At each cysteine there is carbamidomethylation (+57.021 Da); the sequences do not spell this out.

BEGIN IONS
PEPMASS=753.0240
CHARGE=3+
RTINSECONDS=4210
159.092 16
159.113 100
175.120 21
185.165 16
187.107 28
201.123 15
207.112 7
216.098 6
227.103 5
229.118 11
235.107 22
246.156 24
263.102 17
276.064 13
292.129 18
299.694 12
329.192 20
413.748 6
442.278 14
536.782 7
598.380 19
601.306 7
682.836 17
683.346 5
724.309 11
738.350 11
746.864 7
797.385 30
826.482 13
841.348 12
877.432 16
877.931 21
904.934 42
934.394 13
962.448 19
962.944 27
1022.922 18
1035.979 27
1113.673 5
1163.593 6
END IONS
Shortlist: {"SVFDSQTQYQ[Deamidated]MDIDRLPGR": "98%"}
Elemental formula: C96H149N27O34S; Precursor error: +0.9 ppm; Share of listed intensity explained: 73%; Cleavages seen: 13 of 18; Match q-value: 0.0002; Protein: NTR domain-containing protein (DPMN_172131, A0A9D4E2J1); Residues: 760-778; Observed mass: 2256.050 Da; Stretches of unproven order: S1-V2, S5-Q6, M11-D12, I13-D14, P17-G18
Fragment assignments: {"159.11": "a2", "904.93": "y15++", "797.39": "y13++", "187.11": "b2", "962.94": "y16++ isotope", "1035.98": "y17++", "235.11": "internal FD-CO", "175.12": "y1", "329.19": "y3", "962.45": "y16++", "598.38": "y5", "292.13": "internal QY", "263.10": "internal FD", "682.84": "y11++", "201.12": "internal DI-CO", "442.28": "y4", "826.48": "y7", "299.69": "y5++", "738.35": "y12-NH3++", "229.12": "internal DI", "536.78": "y9++", "746.86": "y12++", "601.31": "y10++", "216.10": "internal SQ", "413.75": "y7++"}

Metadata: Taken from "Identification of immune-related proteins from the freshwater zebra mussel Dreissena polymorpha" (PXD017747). organism=Dreissena polymorpha. Proteolysis was carried out with trypsin. MS used: Q Exactive HF.